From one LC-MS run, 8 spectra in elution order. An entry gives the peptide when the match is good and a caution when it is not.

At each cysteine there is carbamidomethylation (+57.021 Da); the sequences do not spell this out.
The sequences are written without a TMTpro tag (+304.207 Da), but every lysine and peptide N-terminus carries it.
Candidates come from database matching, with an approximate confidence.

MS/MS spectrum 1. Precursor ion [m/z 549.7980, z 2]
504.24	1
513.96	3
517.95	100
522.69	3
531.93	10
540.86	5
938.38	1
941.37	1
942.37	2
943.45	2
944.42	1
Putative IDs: {"GTSAGM[Oxidation]VR": "tentative, 60%", "anything else": "tentative, 40%"}
Ions assigned: precursor-H2O^2 540.86

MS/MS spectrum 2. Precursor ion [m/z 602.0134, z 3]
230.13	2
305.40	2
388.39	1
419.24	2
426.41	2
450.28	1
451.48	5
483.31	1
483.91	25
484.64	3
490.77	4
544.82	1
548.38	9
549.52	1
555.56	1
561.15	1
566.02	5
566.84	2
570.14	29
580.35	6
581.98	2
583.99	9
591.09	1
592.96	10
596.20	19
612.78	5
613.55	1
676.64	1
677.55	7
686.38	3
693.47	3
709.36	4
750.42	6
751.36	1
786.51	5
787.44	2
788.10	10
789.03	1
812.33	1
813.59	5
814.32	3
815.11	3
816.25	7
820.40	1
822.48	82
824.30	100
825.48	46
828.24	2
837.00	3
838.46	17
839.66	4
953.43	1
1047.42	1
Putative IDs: {"NKDEEEK": "confident, 99%"}
Modified residues: only the fixed ones
Calculated mass: 1803.0196 Da
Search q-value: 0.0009
Species: Homo sapiens
Ions assigned: b3^2 483.91; precursor-H2O^3 596.20; y4 838.46; b4^2 548.38; b6^2 677.55; y2 580.35; y1 451.48; b5^2 612.78; y3 709.36; y6^2 693.47; b2^2 426.41

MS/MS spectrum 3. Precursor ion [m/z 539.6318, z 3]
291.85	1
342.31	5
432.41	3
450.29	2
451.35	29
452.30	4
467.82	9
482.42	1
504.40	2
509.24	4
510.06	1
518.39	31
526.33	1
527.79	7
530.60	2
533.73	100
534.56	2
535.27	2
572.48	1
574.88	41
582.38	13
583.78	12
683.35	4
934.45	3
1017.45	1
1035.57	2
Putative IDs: {"EGISDGATMK": "fairly confident, 90%"}
Modified residues: only the fixed ones
Calculated mass: 1615.8737 Da
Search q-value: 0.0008
Species: Homo sapiens
Ions assigned: precursor-H2O^3 533.73; b9-H2O^2 574.88; b8^2 518.39; y1 451.35; y2 582.38; b9^2 583.78; b7^2 467.82; y3^2 342.31; y3 683.35; y1 M+1 452.30; b8-H2O^2 509.24; b7 934.45; b6^2 432.41; b8 1035.57

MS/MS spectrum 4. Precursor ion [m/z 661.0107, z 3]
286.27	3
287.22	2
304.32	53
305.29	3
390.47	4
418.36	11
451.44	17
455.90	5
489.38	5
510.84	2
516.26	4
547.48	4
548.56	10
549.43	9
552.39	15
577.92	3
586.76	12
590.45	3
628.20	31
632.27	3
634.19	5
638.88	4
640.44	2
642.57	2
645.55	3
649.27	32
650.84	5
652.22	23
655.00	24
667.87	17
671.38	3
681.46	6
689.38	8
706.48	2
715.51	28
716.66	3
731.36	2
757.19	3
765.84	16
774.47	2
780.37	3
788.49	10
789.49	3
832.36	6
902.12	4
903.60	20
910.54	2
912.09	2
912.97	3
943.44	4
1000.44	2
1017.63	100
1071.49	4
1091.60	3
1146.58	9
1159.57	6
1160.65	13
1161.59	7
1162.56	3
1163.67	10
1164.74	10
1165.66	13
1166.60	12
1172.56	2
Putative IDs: {"SCLDYQTQETK": "fairly confident, 90%"}
Modified residues: only the fixed ones
Calculated mass: 1980.0119 Da
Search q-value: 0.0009
Species: Homo sapiens
Ions assigned: y9^2 or b9^2 715.51; y1 451.44; b10^2 765.84; y2 or b2 552.39; b7^2 586.76; y3 681.46; y5^2 455.90; b6 1071.49; b5 943.44; b4 780.37; b7 1172.56; y5 910.54

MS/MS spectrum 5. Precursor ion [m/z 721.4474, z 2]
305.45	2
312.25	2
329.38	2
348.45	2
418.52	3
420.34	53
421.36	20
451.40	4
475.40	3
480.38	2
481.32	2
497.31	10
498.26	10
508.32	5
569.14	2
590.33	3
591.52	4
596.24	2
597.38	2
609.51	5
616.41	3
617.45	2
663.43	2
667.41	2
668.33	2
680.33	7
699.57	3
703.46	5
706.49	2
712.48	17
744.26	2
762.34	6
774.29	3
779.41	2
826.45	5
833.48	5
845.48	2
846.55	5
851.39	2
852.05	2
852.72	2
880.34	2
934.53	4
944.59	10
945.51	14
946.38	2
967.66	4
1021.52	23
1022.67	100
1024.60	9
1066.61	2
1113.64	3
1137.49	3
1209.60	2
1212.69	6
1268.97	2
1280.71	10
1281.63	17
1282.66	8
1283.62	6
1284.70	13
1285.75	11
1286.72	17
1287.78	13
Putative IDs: {"LGSTVATGK": "fairly confident, 90%"}
Modified residues: only the fixed ones
Calculated mass: 1440.8797 Da
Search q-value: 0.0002
Species: Homo sapiens
Ions assigned: precursor-H2O^2 712.48; y8 1024.60; y4 680.33; y3 609.51; y2 508.32; b6 833.48; b7 934.53; y1 451.40; y7 967.66

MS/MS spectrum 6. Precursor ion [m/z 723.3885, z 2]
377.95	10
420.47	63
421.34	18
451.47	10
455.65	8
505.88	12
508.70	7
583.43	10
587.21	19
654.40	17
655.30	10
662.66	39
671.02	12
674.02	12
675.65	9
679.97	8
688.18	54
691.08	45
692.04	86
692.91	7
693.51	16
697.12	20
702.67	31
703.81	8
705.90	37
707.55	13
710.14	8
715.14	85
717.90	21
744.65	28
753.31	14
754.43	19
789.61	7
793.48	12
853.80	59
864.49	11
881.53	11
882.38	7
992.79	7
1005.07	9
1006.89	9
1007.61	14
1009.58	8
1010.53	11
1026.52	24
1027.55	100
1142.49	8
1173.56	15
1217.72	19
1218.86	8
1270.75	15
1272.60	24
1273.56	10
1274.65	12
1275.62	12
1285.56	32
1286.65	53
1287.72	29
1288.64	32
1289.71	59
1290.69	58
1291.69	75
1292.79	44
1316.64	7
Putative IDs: {"DYAVQQYVR": "fairly confident, 90%"}
Modified residues: only the fixed ones
Calculated mass: 1444.7635 Da
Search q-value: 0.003
Species: Homo sapiens
Ions assigned: b1 420.47; y8 1026.52; b1 M+1 421.34; b3 654.40; y5 693.51; b4 753.31; b5-NH3 864.49; b5 881.53; b2 583.43; b6 1009.58; b5 M+1 882.38

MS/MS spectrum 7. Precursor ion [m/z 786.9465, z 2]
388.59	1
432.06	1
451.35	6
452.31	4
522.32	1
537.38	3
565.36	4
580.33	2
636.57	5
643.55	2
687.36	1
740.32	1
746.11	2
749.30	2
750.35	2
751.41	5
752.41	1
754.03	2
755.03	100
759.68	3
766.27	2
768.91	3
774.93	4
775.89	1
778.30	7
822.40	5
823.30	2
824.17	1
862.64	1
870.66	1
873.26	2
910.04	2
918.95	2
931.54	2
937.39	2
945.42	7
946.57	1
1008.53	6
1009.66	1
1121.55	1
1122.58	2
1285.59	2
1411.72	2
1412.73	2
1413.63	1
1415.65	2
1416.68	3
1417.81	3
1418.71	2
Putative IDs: {"M[Oxidation]IWWANK": "confident, 99%"}
Modified residues: oxidation on M1
Calculated mass: 1571.8780 Da
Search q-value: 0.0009
Species: Homo sapiens
Ions assigned: y1 451.35; y4 822.40; b3 751.41; y3 636.57; a2 537.38; y4 M+1 823.30; b4 937.39; b6 1122.58; b3 M+1 752.41

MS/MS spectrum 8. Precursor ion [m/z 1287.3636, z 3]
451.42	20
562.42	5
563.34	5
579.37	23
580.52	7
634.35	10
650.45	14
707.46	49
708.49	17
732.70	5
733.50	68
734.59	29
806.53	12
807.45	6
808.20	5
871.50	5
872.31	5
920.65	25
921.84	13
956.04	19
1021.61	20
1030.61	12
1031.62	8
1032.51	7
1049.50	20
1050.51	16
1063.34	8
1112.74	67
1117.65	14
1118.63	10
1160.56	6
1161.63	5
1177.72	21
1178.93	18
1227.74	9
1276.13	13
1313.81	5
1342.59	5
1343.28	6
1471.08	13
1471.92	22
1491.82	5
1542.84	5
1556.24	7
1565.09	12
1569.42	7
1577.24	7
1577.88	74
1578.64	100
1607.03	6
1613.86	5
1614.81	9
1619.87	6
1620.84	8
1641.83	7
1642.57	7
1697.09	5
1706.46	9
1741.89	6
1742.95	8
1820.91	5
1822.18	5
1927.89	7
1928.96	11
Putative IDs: {"EEAVPEASPVTQAGASVITVETVIQENVGAQK": "confident, 99%"}
Modified residues: only the fixed ones
Calculated mass: 3859.0712 Da
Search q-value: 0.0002
Species: Homo sapiens
Ions assigned: b4 733.50; y4 707.46; b4 M+1 734.59; y6 920.65; y2 579.37; y8 1177.72; y1 451.42; y4 M+1 708.49; b8 1117.65; y3 650.45; b26^2 1471.08; y6 M+1 921.84; y5 806.53; b7 1030.61; b8 M+1 1118.63; b3 634.35; b15 M+1 1742.95; b28^2 1577.24; y2 M+1 580.52; b15 1741.89; y5 M+1 807.45; y12 1619.87; y2-NH3 562.42; b15^2 871.50; b13 1613.86; b10 1313.81; b12 1542.84

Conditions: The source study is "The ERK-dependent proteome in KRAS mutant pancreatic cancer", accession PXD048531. Sample: Homo sapiens. The study maps ERK-dependent protein and phosphosite changes in KRAS mutant pancreatic cancer cell lines treated with the selective ERK1/2 inhibitor SCH772984 or DMSO for 1 and 24 h. Each cell line forms one TMTpro 16-plex set (quadruplicates per condition and time), fractionated by high-pH reversed phase and analysed for global proteome and Fe-NTA/TiO2-enriched phosphoproteome. Digestion protease: trypsin. How were the spectra acquired? On Orbitrap Fusion Lumos, using CID. Fragment tolerance: 0.5 m/z.